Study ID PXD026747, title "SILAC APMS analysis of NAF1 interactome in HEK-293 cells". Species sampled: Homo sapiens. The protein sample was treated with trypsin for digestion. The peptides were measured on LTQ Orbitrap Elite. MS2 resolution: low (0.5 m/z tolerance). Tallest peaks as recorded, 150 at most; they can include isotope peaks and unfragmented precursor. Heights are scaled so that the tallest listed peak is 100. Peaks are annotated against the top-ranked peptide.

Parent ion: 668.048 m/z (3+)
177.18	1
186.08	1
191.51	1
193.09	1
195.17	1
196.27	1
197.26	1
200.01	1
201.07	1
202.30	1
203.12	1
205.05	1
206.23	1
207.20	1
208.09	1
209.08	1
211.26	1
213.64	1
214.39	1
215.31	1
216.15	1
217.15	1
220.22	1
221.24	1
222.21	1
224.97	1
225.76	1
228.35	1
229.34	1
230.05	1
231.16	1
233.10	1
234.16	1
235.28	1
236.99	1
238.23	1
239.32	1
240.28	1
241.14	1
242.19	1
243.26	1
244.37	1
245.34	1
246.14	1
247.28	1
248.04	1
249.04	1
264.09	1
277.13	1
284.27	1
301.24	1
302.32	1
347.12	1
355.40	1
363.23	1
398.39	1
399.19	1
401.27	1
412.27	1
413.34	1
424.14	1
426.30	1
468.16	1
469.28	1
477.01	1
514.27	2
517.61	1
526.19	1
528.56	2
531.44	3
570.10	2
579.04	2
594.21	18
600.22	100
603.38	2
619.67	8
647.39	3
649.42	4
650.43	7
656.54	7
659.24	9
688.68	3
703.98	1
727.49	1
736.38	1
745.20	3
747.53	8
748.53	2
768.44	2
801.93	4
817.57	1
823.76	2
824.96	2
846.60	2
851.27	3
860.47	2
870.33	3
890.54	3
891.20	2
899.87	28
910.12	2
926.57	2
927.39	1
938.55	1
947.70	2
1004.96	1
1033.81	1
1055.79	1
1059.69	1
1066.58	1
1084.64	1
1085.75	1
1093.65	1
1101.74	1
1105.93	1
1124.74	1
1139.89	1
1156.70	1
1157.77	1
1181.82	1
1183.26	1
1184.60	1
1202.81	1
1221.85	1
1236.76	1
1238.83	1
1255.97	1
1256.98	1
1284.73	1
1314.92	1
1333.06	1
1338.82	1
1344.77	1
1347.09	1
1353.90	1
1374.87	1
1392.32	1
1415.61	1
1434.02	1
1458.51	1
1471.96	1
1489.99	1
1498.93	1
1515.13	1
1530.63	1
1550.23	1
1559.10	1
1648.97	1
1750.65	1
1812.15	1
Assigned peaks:
mz,ion
531.44,y5
570.10,b10-H2O 2+
579.04,b10 2+
594.21,y16-H2O 3+
600.22,y16 3+
649.42,y17 3+
688.68,y12 2+
745.20,y13 2+
747.53,y7
748.53,y7 13C
801.93,y14 2+
846.60,y8
851.27,y15 2+
870.33,b16 2+
890.54,y16-H2O 2+
899.87,y16 2+
926.57,b17 2+
Top candidate: GFPVLLHYQTVSEPAVIK(+4)
Reliability: firm, 99%
Other possibilities: none
PTMs: a SILAC label on K18
Intensity explained: 69%
From protein: HBS1-like protein (HBS1L, Q9Y450)
Protein positions: 597-614
Protein's organism: Homo sapiens